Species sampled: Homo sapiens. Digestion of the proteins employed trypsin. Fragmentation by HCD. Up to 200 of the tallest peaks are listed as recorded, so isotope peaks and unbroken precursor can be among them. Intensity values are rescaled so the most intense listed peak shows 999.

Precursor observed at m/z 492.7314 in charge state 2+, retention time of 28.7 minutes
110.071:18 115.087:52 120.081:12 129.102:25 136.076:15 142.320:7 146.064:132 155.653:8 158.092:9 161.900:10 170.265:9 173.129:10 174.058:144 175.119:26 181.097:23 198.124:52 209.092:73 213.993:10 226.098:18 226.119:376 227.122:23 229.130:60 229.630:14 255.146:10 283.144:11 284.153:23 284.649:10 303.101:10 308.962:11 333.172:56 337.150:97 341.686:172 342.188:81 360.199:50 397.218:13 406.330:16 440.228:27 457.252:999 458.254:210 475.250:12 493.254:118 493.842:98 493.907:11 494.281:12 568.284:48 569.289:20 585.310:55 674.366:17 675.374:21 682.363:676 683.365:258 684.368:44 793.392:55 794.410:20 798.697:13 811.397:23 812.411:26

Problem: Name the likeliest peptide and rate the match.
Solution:
- (+42.01)-MEPQPGGAR [0.99]

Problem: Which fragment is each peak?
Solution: 146.064 a1, 158.092 y1-NH3, 174.058 b1, 175.119 y1, 198.124 int(PQ-CO), 226.119 int(PQ), 227.122 int(PQ) isotope, 229.130 y5 2+, 229.630 y5 2+ isotope, 303.101 b2, 333.172 y7-NH3 2+, 341.686 y7 2+, 342.188 y4-H2O, 360.199 y4, 440.228 y5-NH3, 457.252 y5, 458.254 y5 isotope, 568.284 y6-NH3, 569.289 y6-NH3 isotope, 585.310 y6, 682.363 y7, 683.365 y7 isotope, 684.368 y7 2nd isotope, 793.392 y8-H2O

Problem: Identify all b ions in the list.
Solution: b1 and b2.

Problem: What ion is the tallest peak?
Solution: m/z 457.252: y5, the last 5 residues (PGGAR), charge 1+.